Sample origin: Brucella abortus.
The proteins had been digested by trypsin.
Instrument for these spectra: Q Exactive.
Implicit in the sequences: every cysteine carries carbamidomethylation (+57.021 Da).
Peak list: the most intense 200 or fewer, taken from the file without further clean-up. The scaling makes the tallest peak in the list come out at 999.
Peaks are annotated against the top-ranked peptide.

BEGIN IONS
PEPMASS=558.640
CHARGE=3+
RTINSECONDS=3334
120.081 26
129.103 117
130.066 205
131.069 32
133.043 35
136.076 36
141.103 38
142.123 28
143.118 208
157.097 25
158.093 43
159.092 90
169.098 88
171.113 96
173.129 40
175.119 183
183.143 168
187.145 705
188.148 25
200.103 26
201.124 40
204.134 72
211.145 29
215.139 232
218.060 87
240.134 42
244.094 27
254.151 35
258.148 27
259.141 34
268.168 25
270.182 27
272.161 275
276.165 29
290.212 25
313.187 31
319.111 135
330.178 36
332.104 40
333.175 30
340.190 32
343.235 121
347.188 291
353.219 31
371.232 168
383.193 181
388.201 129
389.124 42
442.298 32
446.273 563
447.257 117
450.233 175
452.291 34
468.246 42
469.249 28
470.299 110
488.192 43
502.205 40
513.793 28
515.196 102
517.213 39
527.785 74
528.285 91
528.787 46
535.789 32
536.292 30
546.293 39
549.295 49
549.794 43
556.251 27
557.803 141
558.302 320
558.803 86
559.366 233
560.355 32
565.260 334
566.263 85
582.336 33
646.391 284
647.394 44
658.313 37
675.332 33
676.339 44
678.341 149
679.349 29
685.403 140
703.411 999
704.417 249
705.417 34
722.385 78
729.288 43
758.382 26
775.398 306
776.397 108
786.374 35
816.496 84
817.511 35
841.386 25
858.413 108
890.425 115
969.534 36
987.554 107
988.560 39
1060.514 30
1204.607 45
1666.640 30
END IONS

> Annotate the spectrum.
175.119: y1+ | 276.165: y2+ | 446.273: y4+ | 646.391: y6+ | 703.411: y7+ | 816.496: y8+ | 987.554: y10+ | 1204.607: y12+ | 215.139: b2+ | 272.161: b3+ | 371.232: b4+ | 470.299: b5+ | 858.413: b9+ | 158.093: y1-NH3+ | 259.141: y2-NH3+ | 330.178: y3-NH3+ | 685.403: y7-H2O+ | 254.151: b3-H2O+ | 353.219: b4-H2O+ | 452.291: b5-H2O+ | 841.386: b9-NH3+ | 187.145: a2+ | 343.235: a4+ | 129.103: int GV-CO | 143.118: int LG-CO | 157.097: int GV | 171.113: int LG | 173.129: int SI-CO | 201.124: int SI | 218.060: int GC | 270.182: int LGV | 313.187: int GVVG | 332.104: int CGN | 389.124: int GCGN | 133.043: Imm-C(cam) | 188.148: a2+ isotope | 647.394: y6+ isotope | 704.417: y7+ isotope | 705.417: y7+ 2nd isotope | 988.560: y10+ isotope

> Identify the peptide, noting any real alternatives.
TLGVVGCGNIGSIVATR [99%]